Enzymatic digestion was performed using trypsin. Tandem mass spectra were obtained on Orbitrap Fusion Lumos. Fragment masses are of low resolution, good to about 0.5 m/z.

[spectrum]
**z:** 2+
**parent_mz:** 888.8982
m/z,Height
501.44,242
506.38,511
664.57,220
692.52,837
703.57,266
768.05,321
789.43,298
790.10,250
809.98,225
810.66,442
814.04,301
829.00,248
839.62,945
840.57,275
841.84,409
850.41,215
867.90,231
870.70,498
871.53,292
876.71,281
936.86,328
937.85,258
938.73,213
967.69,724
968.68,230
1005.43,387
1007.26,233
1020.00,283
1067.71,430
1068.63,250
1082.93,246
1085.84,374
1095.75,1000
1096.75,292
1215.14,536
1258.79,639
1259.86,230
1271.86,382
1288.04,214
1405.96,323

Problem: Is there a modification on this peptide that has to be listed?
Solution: The answer is no.

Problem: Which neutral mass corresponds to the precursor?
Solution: Evaluating 2 × (m/z − 1.00728) gives 1775.782 Da.

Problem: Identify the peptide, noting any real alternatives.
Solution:
  EIEFYQQFWSDER	0.99

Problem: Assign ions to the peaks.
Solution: 506.38 (y4+) | 692.52 (y5+) | 839.62 (y6+) | 967.69 (y7+) | 1095.75 (y8+) | 1258.79 (y9+) | 1405.96 (y10+) | 703.57 (y10++) | 768.05 (y11++) | 810.66 (b6+) | 1085.84 (b8+) | 1271.86 (b9+) | 501.44 (b4-H2O+) | 664.57 (b5-H2O+) | 1067.71 (b8-H2O+) | 840.57 (y6+ isotope) | 968.68 (y7+ isotope) | 1068.63 (b8-H2O+ isotope) | 1096.75 (y8+ isotope) | 1259.86 (y9+ isotope)

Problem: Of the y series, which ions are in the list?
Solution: y4, y5, y6, y7, y8, y9, y10 and y11.

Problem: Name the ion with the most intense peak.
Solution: The ion observed at m/z 1095.75 is y8+. It represents the last 8 residues (QQFWSDER), charge 1+.

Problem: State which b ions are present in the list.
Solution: b6, b8 and b9.

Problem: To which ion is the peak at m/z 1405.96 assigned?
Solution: The peak at m/z 1405.96 comes from y10+, that is, the last 10 residues (FYQQFWSDER), charge 1+.